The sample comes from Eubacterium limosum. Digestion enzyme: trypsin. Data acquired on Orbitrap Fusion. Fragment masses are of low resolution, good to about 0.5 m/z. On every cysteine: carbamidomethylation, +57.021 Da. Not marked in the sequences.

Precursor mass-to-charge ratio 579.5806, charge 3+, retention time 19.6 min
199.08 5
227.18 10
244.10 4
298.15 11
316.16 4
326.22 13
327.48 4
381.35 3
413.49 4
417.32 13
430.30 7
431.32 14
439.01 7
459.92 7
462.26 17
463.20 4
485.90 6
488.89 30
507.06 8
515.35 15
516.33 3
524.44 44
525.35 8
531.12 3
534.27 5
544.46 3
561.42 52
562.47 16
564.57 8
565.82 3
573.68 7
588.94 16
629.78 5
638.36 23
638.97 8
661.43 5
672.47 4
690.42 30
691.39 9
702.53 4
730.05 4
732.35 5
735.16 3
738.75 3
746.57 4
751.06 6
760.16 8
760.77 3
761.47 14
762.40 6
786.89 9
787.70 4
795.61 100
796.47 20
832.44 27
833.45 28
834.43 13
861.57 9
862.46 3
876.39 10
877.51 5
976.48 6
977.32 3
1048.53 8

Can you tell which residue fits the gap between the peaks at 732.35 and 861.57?
The gap amounts to 129.22; the matching residue is glutamate (E) at residue mass 129.04.

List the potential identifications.
1. MEREDAEDAEVKDAE [almost certain, 99%]

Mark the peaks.
316.16 (y3-18), 381.35 (y7(2+)), 417.32 (b3), 431.32 (b7(2+)), 439.01 (y8(2+)), 462.26 (y4), 463.20 (y4 M+1), 488.89 (b8(2+)), 515.35 (b9-18(2+)), 524.44 (b9(2+)), 561.42 (y5), 562.47 (y5 M+1), 588.94 (b10(2+)), 638.36 (b11(2+)), 661.43 (b5), 672.47 (y6-18), 690.42 (y6), 691.39 (y6 M+1), 702.53 (b12(2+)), 732.35 (b6), 760.16 (b13(2+)), 761.47 (y7), 762.40 (y7 M+1), 795.61 (b14(2+)), 861.57 (b7), 862.46 (b7 M+1), 876.39 (y8), 877.51 (y8 M+1), 976.48 (b8), 977.32 (b8 M+1)

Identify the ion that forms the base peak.
m/z 795.61 corresponds to b14(2+), i.e. the first 14 residues (MEREDAEDAEVKDA), charge 2+.